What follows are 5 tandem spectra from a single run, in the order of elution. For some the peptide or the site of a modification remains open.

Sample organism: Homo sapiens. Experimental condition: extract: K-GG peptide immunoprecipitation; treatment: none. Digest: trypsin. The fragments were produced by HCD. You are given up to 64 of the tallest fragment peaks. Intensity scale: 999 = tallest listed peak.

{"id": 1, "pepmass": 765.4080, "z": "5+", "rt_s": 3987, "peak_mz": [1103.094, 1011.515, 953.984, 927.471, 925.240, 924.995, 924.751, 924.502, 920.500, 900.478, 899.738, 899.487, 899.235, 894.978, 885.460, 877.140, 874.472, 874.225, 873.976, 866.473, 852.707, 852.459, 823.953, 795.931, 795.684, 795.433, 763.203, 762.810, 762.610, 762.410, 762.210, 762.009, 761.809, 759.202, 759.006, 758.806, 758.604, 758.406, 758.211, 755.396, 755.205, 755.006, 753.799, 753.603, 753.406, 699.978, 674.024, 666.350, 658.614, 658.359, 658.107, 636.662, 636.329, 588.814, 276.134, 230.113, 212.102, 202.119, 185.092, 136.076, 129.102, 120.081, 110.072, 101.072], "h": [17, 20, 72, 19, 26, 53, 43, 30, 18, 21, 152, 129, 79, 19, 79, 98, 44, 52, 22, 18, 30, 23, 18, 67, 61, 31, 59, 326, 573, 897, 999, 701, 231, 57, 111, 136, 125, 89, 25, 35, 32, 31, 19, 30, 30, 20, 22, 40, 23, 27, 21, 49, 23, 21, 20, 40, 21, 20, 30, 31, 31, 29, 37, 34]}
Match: QTTSNLGHLNKPSIQALIHGLNRHYYSITINYR (60%)
Precursor neutral mass: 3822.004 Da
Peak identities:
| m/z | ion |
|---|---|
| 666.350 | y5 |
| 866.473 | y7 +SI |
| 885.460 | y14(2+) |
| 953.984 | y15(2+) +H |
| 636.329 | y15(3+) |
| 674.024 | y16(3+) +I |
| 877.140 | y22(3+) |
| 230.113 | b2 +QT |
| 762.410 | y6-NH3 |
| 1011.515 | y8-H2O |
| 212.102 | b2-H2O |
| 588.814 | b11-H2O(2+) |
| 101.072 | a1 |
| 202.119 | a2 |
| 761.809 | p-H2O(5+) |
| 762.009 | p-NH3(5+) |
| 110.072 | H immonium |
| 136.076 | Y immonium |
| 636.662 | y15(3+) 13C |
| 762.210 | p-NH3(5+) 13C |

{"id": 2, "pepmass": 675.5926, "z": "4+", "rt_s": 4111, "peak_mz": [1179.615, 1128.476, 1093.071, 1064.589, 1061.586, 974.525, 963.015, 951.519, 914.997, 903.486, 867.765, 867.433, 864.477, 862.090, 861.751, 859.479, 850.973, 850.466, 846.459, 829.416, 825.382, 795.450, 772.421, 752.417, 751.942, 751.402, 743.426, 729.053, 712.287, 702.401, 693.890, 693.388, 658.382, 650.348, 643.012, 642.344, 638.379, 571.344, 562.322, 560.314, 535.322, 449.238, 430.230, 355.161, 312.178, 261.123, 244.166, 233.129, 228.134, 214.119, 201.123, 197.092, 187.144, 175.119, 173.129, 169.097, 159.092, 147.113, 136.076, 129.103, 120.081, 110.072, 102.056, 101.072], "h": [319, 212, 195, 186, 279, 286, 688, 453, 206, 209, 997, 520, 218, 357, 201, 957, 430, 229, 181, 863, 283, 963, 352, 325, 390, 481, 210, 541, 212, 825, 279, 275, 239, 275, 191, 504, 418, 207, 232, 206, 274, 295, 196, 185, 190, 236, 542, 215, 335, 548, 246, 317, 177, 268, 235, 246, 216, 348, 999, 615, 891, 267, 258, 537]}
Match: VNGEDPYPHKFHVDISLTDFIQK (99%)
Precursor neutral mass: 2698.341 Da
Peak identities:
| m/z | ion |
|---|---|
| 147.113 | y1 +K |
| 535.322 | y4 +FIQ |
| 650.348 | y5 +D |
| 751.402 | y6 +T |
| 864.477 | y7 +L |
| 951.519 | y8 +S |
| 1064.589 | y9 +I |
| 1179.615 | y10 +D |
| 963.015 | y16(2+) |
| 642.344 | y16(3+) |
| 1093.071 | y18(2+) +PY |
| 729.053 | y18(3+) |
| 829.416 | y21(3+) +GED |
| 867.433 | y22(3+) +N |
| 214.119 | b2 +VN |
| 129.103 | y1-H2O |
| 846.459 | y7-H2O |
| 197.092 | b2-NH3 |
| 101.072 | Q immonium |
| 102.056 | E immonium |
| 110.072 | H immonium |
| 120.081 | F immonium |
| 136.076 | Y immonium |
| 867.765 | y22(3+) 13C |

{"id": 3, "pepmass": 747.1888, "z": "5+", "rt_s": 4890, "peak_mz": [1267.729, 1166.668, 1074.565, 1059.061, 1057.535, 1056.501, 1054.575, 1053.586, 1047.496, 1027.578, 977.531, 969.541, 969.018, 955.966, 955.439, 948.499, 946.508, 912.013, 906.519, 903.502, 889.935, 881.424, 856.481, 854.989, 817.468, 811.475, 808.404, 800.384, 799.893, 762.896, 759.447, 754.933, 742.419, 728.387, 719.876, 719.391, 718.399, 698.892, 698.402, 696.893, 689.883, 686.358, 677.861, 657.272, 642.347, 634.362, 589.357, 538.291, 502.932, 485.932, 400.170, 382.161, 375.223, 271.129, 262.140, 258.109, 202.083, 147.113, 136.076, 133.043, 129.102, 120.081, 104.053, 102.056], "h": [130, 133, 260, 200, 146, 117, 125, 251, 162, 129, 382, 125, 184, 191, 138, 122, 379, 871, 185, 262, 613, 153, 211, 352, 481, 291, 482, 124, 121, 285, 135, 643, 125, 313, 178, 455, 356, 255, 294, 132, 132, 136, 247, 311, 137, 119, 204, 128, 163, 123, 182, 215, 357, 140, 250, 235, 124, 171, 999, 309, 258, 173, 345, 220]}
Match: KHTGYVGLKNQGATC(cam)YMNSLLQTLFFTNQLRK (99%)
Precursor neutral mass: 3730.908 Da
Peak identities:
| m/z | ion |
|---|---|
| 147.113 | y1 +K |
| 759.447 | y6 |
| 906.519 | y7 +F |
| 1053.586 | y8 +F |
| 1166.668 | y9 +L |
| 1267.729 | y10 +T |
| 634.362 | y10(2+) |
| 754.933 | y12(2+) +LQ |
| 811.475 | y13(2+) +L |
| 854.989 | y14(2+) +S |
| 912.013 | y15(2+) +N |
| 977.531 | y16(2+) +M |
| 1059.061 | y17(2+) +Y |
| 686.358 | b6 |
| 642.347 | b12(2+) |
| 677.861 | b13(2+) +A |
| 728.387 | b14(2+) +T |
| 485.932 | b14(3+) |
| 808.404 | b15(2+) +C(cam) |
| 889.935 | b16(2+) +Y |
| 129.102 | y1-H2O |
| 742.419 | y6-NH3 |
| 689.883 | y11-NH3(2+) |
| 903.502 | y15-NH3(2+) |
| 969.018 | y16-NH3(2+) |
| 719.391 | b14-H2O(2+) |
| 719.876 | b14-NH3(2+) |
| 799.893 | b15-NH3(2+) |
| 881.424 | b16-NH3(2+) |
| 202.083 | internal NS |
| 104.053 | M immonium |
| 120.081 | F immonium |
| 133.043 | C(cam) immonium |
| 136.076 | Y immonium |

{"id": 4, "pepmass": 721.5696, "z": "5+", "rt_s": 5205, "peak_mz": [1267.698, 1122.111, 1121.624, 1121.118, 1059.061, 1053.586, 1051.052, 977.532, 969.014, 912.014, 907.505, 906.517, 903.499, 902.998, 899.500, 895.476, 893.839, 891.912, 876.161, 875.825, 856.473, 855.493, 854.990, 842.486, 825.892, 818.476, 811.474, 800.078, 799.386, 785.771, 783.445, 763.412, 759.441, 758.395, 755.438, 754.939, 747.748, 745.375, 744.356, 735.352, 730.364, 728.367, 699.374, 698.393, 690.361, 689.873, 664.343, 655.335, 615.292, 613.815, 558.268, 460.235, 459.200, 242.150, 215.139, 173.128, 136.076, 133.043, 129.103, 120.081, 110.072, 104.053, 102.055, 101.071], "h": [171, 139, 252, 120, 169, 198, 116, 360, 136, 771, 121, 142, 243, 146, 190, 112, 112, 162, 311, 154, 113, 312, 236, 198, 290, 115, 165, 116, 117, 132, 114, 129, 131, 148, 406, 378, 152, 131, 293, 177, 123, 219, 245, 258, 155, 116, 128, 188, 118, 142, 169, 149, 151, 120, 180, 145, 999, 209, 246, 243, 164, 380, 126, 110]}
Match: HTGYVGLKNQGATC(cam)YMNSLLQTLFFTNQLRK (99%)
Precursor neutral mass: 3602.812 Da
Peak identities:
| m/z | ion |
|---|---|
| 759.441 | y6 |
| 906.517 | y7 +F |
| 1053.586 | y8 +F |
| 1267.698 | y10 +TL |
| 698.393 | y11(2+) +Q |
| 754.939 | y12(2+) +L |
| 811.474 | y13(2+) +L |
| 854.990 | y14(2+) +S |
| 912.014 | y15(2+) +N |
| 977.532 | y16(2+) +M |
| 1059.061 | y17(2+) +Y |
| 459.200 | b4 |
| 558.268 | b5 +V |
| 615.292 | b6 +G |
| 728.367 | b7 +L |
| 856.473 | b8 +K |
| 613.815 | b12(2+) |
| 664.343 | b13(2+) +T |
| 744.356 | b14(2+) +C(cam) |
| 825.892 | b15(2+) +Y |
| 129.103 | y1-H2O |
| 689.873 | y11-NH3(2+) |
| 902.998 | y15-H2O(2+) |
| 903.499 | y15-NH3(2+) |
| 969.014 | y16-NH3(2+) |
| 655.335 | b13-H2O(2+) |
| 735.352 | b14-H2O(2+) |
| 215.139 | internal TL |
| 242.150 | internal LQ |
| 101.071 | Q immonium |
| 104.053 | M immonium |
| 110.072 | H immonium |
| 120.081 | F immonium |
| 133.043 | C(cam) immonium |
| 136.076 | Y immonium |
| 755.438 | y12(2+) 13C |
| 855.493 | y14(2+) 13C |

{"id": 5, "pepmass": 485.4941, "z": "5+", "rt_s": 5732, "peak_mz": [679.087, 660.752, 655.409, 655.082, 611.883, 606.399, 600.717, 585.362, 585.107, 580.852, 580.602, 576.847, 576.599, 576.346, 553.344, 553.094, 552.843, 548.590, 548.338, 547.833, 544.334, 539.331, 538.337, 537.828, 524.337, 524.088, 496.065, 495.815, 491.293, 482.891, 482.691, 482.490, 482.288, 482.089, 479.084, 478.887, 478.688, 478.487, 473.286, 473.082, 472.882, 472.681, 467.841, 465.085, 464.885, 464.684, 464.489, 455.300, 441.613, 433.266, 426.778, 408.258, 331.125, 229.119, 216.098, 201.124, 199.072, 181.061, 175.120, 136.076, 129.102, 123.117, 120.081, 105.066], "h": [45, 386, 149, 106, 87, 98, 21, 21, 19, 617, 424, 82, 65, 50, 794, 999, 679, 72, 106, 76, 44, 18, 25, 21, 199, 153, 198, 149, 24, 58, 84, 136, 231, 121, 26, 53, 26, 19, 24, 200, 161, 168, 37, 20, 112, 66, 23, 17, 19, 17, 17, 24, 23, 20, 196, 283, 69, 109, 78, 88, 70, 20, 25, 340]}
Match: SQDIYLRLLVKLYRFLARR (90%)
Precursor neutral mass: 2422.434 Da
Peak identities:
| m/z | ion |
|---|---|
| 175.120 | y1 +R |
| 491.293 | y7(2+) |
| 547.833 | y8(2+) +L |
| 611.883 | y9(2+) +K |
| 408.258 | y9(3+) |
| 606.399 | y14(3+) |
| 660.752 | y15(3+) +Y |
| 216.098 | b2 +SQ |
| 331.125 | b3 +D |
| 199.072 | b2-NH3 |
| 482.089 | p-NH3(5+) |
| 120.081 | F immonium |
| 136.076 | Y immonium |
| 482.288 | p-NH3(5+) 13C |
| 482.490 | p-NH3(5+) 13C2 |
| 482.691 | p-NH3(5+) 13C3 |